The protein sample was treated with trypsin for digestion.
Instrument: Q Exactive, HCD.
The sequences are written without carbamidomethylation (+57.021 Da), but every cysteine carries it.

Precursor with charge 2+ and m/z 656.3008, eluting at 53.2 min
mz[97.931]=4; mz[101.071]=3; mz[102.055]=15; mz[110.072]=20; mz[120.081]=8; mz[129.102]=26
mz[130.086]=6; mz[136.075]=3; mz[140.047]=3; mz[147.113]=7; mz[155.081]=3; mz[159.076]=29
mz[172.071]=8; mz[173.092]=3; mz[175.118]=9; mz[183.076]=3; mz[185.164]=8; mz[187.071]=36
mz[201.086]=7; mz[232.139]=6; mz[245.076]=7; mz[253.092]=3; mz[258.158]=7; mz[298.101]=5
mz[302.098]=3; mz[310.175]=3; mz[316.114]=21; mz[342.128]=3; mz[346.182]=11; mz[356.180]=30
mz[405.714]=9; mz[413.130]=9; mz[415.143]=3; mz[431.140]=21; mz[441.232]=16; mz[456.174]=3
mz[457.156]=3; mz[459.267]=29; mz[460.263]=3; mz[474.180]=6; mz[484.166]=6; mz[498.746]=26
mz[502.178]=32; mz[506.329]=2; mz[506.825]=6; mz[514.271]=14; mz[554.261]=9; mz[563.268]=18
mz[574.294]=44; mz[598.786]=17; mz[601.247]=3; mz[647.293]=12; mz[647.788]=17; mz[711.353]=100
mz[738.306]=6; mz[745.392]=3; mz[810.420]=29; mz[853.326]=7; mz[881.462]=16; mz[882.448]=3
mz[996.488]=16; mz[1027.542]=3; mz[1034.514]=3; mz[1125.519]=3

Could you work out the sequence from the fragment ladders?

Precursor m/z 656.3008 at 2+ works out to 1310.587 Da neutral mass.

y series | from C-terminus | start H2O + H+ (19.018):
y1 175.118: +156.100 = R
y2 232.139: +57.021 = G
y3 346.182: +114.043 = N
y4 459.267: +113.085 = L/I
y5 574.294: +115.027 = D
y6 711.353: +137.059 = H
y7 810.420: +99.067 = V
y8 881.462: +71.042 = A
y9 996.488: +115.026 = D
y10 1125.519: +129.031 = E
From the last y ion to the whole peptide (MH+): 186.08 = possibly W, or A + D, or E + G (order not shown)

Beginning at a proton (1.007), read the b ions from the N-terminus:
b(n) 187.071: +186.064 = possibly W, or A + D, or E + G (order not shown)
b(n) 316.114: +129.043 = E
b(n) 431.140: +115.026 = D
b(n) 502.178: +71.038 = A
b(n) 601.247: +99.069 = V
b(n) 738.306: +137.059 = H
b(n) 853.326: +115.020 = D

These singly charged ions give only part of the sequence: <gap 186.064>EDAVHDLNGR. L stands for leucine or isoleucine, which have the same mass.

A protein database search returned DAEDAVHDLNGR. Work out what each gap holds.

DA weighs 186.064, for the gap of 186.064.
Its calculated mass is 1310.585 Da, and the precursor gives 1310.587.

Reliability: high, 99%
Peak annotations:
102.055: E immonium
110.072: H immonium
159.076: a2
172.071: internal NG
173.092: internal AE-CO
175.118: y1
183.076: internal AE-H2O
187.071: b2
201.086: internal AE
232.139: y2
245.076: internal ED
253.092: internal HD
298.101: b3-H2O
316.114: b3
346.182: y3
356.180: y6^2
405.714: y7^2
413.130: b4-H2O
431.140: b4
441.232: y8^2
459.267: y4
474.180: a5
484.166: b5-H2O
498.746: y9^2
502.178: b5
554.261: y10-H2O^2
563.268: y10^2
574.294: y5
598.786: y11^2
601.247: b6
647.293: prec-H2O^2
647.788: prec-NH3^2
711.353: y6
738.306: b7
810.420: y7
853.326: b8
881.462: y8
996.488: y9
1125.519: y10